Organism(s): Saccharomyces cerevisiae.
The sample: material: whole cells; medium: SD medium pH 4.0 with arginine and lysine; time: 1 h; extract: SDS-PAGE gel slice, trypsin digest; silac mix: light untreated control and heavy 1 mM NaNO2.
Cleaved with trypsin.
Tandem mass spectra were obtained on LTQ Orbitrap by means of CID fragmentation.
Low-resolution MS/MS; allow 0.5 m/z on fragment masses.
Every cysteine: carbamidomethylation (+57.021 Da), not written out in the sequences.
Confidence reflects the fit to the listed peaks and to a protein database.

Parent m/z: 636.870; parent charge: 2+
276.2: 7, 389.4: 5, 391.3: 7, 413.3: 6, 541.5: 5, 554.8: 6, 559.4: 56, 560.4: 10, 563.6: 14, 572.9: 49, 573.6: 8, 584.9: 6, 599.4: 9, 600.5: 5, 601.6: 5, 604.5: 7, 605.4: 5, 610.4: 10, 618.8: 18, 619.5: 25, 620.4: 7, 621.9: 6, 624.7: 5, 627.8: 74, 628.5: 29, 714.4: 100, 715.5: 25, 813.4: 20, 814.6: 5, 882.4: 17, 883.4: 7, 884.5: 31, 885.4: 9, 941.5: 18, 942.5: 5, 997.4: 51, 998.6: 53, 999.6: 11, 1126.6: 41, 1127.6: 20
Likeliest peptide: SIREIDVAGGKK (99%)
Modifications: none
Intensity explained: 62%
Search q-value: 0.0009
Precursor neutral mass: 1271.725 Da
Order not shown by the fragments: S1-I5
Fragment ions:
y4	389.4
y6	559.4
y6 M+1	560.4
b5	599.4
b5 M+1	600.5
p-H2O(2+)	627.8
b6	714.4
b6 M+1	715.5
b7	813.4
b7 M+1	814.6
b8	884.5
b8 M+1	885.4
b9	941.5
b9 M+1	942.5
b10	998.6
b10 M+1	999.6
b11	1126.6
b11 M+1	1127.6